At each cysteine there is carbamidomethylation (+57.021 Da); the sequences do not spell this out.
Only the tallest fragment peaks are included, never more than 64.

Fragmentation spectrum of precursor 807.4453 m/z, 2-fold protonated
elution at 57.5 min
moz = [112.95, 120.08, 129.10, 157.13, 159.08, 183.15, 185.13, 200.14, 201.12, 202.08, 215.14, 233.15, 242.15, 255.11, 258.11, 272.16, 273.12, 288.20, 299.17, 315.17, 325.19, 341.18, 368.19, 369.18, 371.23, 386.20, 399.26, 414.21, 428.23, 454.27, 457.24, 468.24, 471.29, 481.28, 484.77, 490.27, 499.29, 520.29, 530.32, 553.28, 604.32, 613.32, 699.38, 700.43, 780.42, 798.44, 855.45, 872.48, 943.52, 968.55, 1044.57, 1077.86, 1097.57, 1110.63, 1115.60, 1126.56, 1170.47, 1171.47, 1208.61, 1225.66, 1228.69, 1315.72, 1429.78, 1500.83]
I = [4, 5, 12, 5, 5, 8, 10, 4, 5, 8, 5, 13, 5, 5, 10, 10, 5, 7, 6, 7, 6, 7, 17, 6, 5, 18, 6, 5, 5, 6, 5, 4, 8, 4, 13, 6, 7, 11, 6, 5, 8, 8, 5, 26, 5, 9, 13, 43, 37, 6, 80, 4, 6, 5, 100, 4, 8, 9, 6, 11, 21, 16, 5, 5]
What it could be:
1. IANSLATAGDGLIELR [99%]
Elemental formula: C69H120N20O24
Precursor error: -1.5 ppm
Explained intensity: 66%
Source protein: Prohibitin 1 (PHB1, P35232)
Protein's organism: Homo sapiens
What each peak is: 157.13 a2 | 185.13 b2 | 201.12 SL internal | 202.08 NS internal | 255.11 ANS-H2O internal | 272.16 SLA internal | 273.12 ANS internal | 288.20 y2 | 299.17 b3 | 315.17 NSL internal | 368.19 b4-H2O | 369.18 b4-NH3 | 386.20 b4 | 428.23 y8-NH3++ | 471.29 a5 | 481.28 b5-H2O | 499.29 b5 | 530.32 y4 | 700.43 y6 | 798.44 precursor-H2O++ | 855.45 y8-NH3 | 872.48 y8 | 943.52 y9 | 1044.57 y10 | 1115.60 y11 | 1228.69 y12 | 1315.72 y13

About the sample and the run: Taxon: Homo sapiens. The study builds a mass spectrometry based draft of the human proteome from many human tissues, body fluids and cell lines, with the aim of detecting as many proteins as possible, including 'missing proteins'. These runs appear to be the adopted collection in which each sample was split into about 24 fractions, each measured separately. The data were collected using HCD fragmentation.